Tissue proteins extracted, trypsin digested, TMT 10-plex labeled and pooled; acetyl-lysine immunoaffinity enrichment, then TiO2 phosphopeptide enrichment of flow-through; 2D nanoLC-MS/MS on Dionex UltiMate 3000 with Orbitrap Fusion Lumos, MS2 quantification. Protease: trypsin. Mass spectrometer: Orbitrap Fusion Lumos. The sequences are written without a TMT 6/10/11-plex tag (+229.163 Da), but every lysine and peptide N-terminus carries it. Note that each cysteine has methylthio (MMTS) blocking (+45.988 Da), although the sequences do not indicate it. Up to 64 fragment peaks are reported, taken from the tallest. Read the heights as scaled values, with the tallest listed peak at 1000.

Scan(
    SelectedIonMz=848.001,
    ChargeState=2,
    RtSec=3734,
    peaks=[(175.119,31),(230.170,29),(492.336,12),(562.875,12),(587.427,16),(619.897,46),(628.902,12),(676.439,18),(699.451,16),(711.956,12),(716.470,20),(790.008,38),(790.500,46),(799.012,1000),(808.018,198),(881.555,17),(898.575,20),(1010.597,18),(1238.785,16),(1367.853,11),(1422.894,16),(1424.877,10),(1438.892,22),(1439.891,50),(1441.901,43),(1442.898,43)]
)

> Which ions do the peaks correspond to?
y1 (175.119); y6 (699.451); b1 (587.427); b2 (716.470); y8-H3PO4 (881.555); y9-H3PO4 (1010.597); b4-H3PO4 (898.575); b6-H3PO4^2 (562.875); b7-H3PO4 (1238.785); b7-H3PO4^2 (619.897); b8-H3PO4^2 (676.439); b9-H3PO4 (1422.894); b9-H3PO4^2 (711.956); parent-H3PO4^2 (799.012); whole tag (230.170)

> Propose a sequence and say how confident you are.
* KEIS(ph)ILNIAR, probability 0.99

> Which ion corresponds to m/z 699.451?
m/z 699.451 is y6: the last 6 residues (ILNIAR), charge 1+.

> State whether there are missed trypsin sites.
1 skipped, after K1.